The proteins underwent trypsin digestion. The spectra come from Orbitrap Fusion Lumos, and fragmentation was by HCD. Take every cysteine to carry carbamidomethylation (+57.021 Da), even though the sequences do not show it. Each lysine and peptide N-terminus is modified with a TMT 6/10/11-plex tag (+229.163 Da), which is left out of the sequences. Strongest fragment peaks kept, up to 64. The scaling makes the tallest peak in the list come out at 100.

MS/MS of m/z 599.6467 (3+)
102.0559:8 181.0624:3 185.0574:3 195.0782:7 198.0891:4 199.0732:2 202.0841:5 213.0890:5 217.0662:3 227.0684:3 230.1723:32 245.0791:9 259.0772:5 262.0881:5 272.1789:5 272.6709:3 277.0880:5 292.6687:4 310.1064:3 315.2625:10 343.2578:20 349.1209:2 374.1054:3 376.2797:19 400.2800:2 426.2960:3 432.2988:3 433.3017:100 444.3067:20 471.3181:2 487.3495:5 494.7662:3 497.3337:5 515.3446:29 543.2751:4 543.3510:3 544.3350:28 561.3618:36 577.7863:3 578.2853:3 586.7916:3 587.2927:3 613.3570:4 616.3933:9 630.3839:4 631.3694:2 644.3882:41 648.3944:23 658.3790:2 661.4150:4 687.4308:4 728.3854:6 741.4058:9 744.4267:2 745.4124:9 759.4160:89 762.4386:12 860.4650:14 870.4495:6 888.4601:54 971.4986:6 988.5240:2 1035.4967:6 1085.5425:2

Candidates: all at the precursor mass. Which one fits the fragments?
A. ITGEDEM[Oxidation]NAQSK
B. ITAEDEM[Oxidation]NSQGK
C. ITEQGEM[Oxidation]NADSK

Final answer: B, ITAEDEM[Oxidation]NSQGK. Match counts for b and y ions: 3 for A, 12 for B and 3 for C.

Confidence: high, 99%
Assignments: y1 376.2797 | y2 433.3017 | y3 561.3618 | y4 648.3944 | y5 762.4386 | b1 343.2578 | b2 444.3067 | b3 515.3446 | b4 644.3882 | b5 759.4160 | b6 888.4601 | b7 1035.4967 | y3-H2O 543.3510 | y3-NH3 544.3350 | y3-NH3^2 272.6709 | y4-H2O 630.3839 | y4-NH3 631.3694 | y5-H2O 744.4267 | y5-NH3 745.4124 | b2-H2O 426.2960 | b3-H2O 497.3337 | b5-H2O 741.4058 | b6-H2O 870.4495 | b7-CH4SO 971.4986 | b8-CH4SO 1085.5425 | a1 315.2625 | a3 487.3495 | a4 616.3933 | a6 860.4650 | internal NS 202.0841 | internal ED-H2O 227.0684 | internal ED 245.0791 | internal EM[Oxidation]-H2O 259.0772 | internal M[Oxidation]N 262.0881 | internal EM[Oxidation] 277.0880 | internal M[Oxidation]NS 349.1209 | Imm-E 102.0559 | intact tag 230.1723